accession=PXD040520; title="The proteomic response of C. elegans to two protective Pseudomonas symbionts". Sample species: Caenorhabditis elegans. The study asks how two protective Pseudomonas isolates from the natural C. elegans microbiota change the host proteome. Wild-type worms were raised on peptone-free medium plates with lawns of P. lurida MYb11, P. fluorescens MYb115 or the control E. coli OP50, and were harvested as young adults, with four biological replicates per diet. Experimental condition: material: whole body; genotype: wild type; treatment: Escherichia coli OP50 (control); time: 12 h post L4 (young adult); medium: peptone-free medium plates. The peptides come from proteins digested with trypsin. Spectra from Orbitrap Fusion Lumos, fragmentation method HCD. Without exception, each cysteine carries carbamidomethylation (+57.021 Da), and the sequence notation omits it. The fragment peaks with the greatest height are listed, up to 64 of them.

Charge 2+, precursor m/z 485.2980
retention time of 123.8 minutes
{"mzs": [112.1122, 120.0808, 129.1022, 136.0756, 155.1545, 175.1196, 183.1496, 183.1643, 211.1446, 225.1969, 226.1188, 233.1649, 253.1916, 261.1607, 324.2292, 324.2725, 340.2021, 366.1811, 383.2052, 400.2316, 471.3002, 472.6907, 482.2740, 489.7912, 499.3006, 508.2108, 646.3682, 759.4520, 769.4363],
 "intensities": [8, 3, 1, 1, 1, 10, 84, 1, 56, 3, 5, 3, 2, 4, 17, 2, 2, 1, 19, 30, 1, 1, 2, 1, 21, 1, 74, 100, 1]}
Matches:
- [Delta:H(2)C(2)]-ALLFVPQR 0.85
PTMs: an acetaldehyde adduct on the N-terminus | Calculated monoisotopic mass: 968.5807 Da | Mass error: +0.7 ppm | Matched intensity: 94% | Backbone bonds with an ion: 5 of 7 | Species: Caenorhabditis elegans | Precursor neutral mass: 968.581 Da | Stretches of unproven order: A1-L2, P6-Q7
Peak labels: 759.45: y(6)+, 183.15: a(2)+, 646.37: y(5)+, 211.14: b(2)+, 400.23: y(3)+, 499.30: y(4)+, 383.21: y(3)-NH3+, 324.23: b(3)+, 175.12: y(1)+, 226.12: internal-PQ, 261.16: internal-LF, 233.16: internal-LF-CO, 120.08: F immonium, 482.27: y(4)-NH3+, 471.30: b(4)+